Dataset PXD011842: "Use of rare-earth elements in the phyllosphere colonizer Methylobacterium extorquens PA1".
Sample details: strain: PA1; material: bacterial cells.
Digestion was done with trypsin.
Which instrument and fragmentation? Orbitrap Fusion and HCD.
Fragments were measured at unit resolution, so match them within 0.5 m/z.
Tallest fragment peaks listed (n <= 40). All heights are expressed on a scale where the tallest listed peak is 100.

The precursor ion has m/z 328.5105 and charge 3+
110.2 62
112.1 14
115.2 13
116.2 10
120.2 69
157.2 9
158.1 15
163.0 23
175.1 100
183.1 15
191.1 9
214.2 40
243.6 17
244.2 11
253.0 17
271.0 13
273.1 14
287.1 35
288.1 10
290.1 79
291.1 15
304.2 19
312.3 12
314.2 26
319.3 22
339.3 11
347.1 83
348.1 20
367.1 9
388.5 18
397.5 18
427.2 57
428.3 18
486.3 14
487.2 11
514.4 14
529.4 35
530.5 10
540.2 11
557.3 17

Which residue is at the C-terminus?
R, that is, arginine.

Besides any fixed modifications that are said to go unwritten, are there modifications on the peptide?
Yes, this peptide has carbamylation on the N-terminus.

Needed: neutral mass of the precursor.
Using (m/z − 1.00728) × 3, the mass is 982.510 Da.

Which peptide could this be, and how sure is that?
- (carb)-FRPLHDR (85%)

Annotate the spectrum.
mz,ion
110.2,H immonium
120.2,F immonium
157.2,y1-H2O
158.1,y1-NH3
163.0,a1
175.1,y1
191.1,b1
214.2,y3++
273.1,y2-NH3
290.1,y2
319.3,y5++ or a2
347.1,b2
427.2,y3
428.3,y3 isotope
540.2,y4
557.3,b4

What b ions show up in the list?
b1, b2 and b4.